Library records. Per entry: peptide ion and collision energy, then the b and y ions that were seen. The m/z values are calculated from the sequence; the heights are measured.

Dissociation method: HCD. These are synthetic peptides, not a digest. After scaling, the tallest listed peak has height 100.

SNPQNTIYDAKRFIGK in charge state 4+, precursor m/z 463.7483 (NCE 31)
147.1128	17	y1
202.0822	38	b2
204.1343	16	y2
273.8448	3	y7³⁺
299.1350	3	b3
317.2183	3	y3
366.5416	7	y9³⁺
374.7451	2	y6²⁺
410.2636	40	y7²⁺
427.1936	2	b4
464.2867	34	y4
467.7771	22	y8²⁺
549.3087	100	y9²⁺
550.9703	65	y14³⁺
605.8508	19	y10²⁺
620.3879	4	y5
642.2842	5	b6
656.3746	7	y11²⁺
713.3961	27	y12²⁺
748.4828	3	y6
777.4254	13	y13²⁺
819.5200	5	y7
934.5469	6	y8
1097.6102	5	y9

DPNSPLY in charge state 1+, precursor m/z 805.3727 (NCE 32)
182.0812	3	y1
213.0870	25	b2
295.1652	24	y2
327.1299	34	b3
392.2180	100	y3
414.1619	70	b4
479.2500	21	y4
511.2147	12	b5
624.2988	12	b6
690.3457	4	y6

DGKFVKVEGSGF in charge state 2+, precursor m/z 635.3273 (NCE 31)
166.0863	58	y1
173.0557	3	b2
223.1077	64	y2
301.1506	33	b3
310.1397	14	y3
367.1612	20	y4
448.2191	68	b4
452.2504	5	b8²⁺
480.7611	4	b9²⁺
496.2038	22	y5
524.2771	6	b10²⁺
547.2875	70	b5
549.3031	30	y10²⁺
552.7878	15	b11²⁺
577.8138	49	y11²⁺
595.2722	16	y6
675.3824	13	b6
723.3672	63	y7
774.4509	19	b7
822.4356	65	y8
903.4935	24	b8
960.5149	11	b9
969.5040	100	y9
1047.5470	14	b10
1104.5684	15	b11

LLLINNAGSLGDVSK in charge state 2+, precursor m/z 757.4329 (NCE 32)
147.1128	3	y1
227.1754	100	b2
234.1448	12	y2
333.2133	8	y3
340.2595	48	b3
448.2402	4	y4
453.3435	3	b4
505.2617	18	y5
531.2647	2	y11²⁺
587.8068	2	y12²⁺
618.3457	10	y6
644.3488	2	y13²⁺
681.4294	1	b6
705.3777	9	y7
752.4665	2	b7
762.3992	43	y8
833.4363	24	y9
947.4792	23	y10
1061.5222	63	y11
1174.6062	30	y12
1287.6903	17	y13

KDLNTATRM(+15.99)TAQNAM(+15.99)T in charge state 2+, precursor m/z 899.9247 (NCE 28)
244.1292	13	b2
267.1009	39	y2
338.1380	13	y3
357.2133	13	b3
452.1810	17	y4
580.2396	9	y5
643.3409	4	b6
651.2767	9	y6
674.3379	9	b12²⁺
731.3594	48	b13²⁺
744.3887	9	b7
766.8779	96	b14²⁺
778.3638	9	y14²⁺
840.3956	100	b15²⁺
1047.5251	9	b9
1148.5729	9	b10
1156.5085	13	y10
1219.6100	17	b11
1227.5457	9	y11
1328.5933	4	y12
1347.6686	17	b12
1461.7114	9	b13

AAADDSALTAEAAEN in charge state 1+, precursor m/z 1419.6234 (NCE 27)
531.2045	17	b6
602.2416	64	b7
705.3050	18	y7
715.3257	66	b8
816.3734	73	b9
887.4105	46	b10
1016.4531	100	b11
1087.4902	60	b12
1158.5273	37	b13
1287.5699	17	b14

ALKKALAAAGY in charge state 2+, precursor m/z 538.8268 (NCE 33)
182.0812	100	y1
185.1284	18	b2
239.1026	100	y2
310.1397	20	y3
313.2234	4	b3
348.7420	5	b7²⁺
381.1768	5	y4
384.2605	18	b8²⁺
419.7791	7	b9²⁺
441.3184	8	b4
446.7662	7	y9²⁺
448.2898	6	b10²⁺
452.2140	3	y5
503.3082	3	y10²⁺
512.3555	22	b5
625.4396	16	b6
696.4767	31	b7
764.4301	12	y8
767.5138	37	b8
838.5509	31	b9
892.5251	19	y9
895.5724	22	b10

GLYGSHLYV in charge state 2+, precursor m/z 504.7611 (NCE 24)
118.0863	16	y1
171.1128	30	b2
281.1496	9	y2
334.1761	7	b3
364.6899	1	b7²⁺
391.1976	1	b4
419.7083	65	y7²⁺
446.2216	4	b8²⁺
476.2504	3	y8²⁺
531.2925	3	y4
615.2885	2	b6
618.3246	5	y5
675.3461	46	y6
728.3726	14	b7
838.4094	100	y7
891.4359	23	b8

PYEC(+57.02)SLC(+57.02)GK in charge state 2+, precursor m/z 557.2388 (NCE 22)
147.1128	3	y1
204.1343	10	y2
261.1234	45	b2
364.1649	11	y3
390.1660	21	b3
477.2490	4	y4
508.7124	9	y8²⁺
550.1966	7	b4
564.2810	12	y5
637.2286	3	b5
724.3116	35	y6
750.3127	4	b6
853.3542	100	y7
910.3433	6	b7
967.3648	2	b8
1016.4176	51	y8

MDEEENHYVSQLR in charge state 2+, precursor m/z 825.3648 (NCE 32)
175.1190	38	y1
247.0747	31	b2
288.2030	15	y2
376.1173	22	b3
416.2616	11	y3
451.7458	13	y7²⁺
503.2936	69	y4
505.1599	11	b4
508.7672	13	y8²⁺
573.2885	8	y9²⁺
602.3621	62	y5
634.2025	4	b5
637.8098	9	y10²⁺
702.3311	32	y11²⁺
748.2454	4	b6
759.8446	23	y12²⁺
765.4254	100	y6
885.3043	22	b7
902.4843	49	y7
1016.5272	36	y8
1048.3677	20	b8
1145.5698	25	y9
1147.4360	12	b9
1234.4681	3	b10
1274.6124	11	y10
1362.5266	5	b11
1403.6550	6	y11
1518.6819	3	y12